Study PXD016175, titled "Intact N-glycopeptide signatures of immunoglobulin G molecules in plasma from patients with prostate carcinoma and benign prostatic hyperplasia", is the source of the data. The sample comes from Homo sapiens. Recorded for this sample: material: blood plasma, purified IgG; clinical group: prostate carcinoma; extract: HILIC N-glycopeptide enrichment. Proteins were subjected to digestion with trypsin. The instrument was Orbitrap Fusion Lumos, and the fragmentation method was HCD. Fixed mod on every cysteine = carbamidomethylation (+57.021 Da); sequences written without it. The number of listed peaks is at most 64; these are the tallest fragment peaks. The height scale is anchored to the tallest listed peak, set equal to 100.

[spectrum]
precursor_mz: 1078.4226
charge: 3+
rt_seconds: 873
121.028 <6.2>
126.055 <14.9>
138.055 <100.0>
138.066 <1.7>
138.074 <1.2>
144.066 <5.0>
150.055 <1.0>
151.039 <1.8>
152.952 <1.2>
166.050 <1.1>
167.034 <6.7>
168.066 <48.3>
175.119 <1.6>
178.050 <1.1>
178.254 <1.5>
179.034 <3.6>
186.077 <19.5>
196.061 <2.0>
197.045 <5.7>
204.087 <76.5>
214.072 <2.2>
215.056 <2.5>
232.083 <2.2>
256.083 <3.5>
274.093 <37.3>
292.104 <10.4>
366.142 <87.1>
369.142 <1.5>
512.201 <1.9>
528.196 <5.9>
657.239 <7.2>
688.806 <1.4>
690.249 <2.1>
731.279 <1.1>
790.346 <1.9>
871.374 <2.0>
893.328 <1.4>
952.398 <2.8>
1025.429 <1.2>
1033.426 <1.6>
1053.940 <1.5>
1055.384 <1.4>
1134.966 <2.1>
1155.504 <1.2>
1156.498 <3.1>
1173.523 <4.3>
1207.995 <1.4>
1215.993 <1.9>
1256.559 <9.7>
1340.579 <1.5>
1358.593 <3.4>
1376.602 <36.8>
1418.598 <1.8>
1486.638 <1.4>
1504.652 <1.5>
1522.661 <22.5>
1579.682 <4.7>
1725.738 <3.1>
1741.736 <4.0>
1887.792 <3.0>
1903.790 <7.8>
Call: unassigned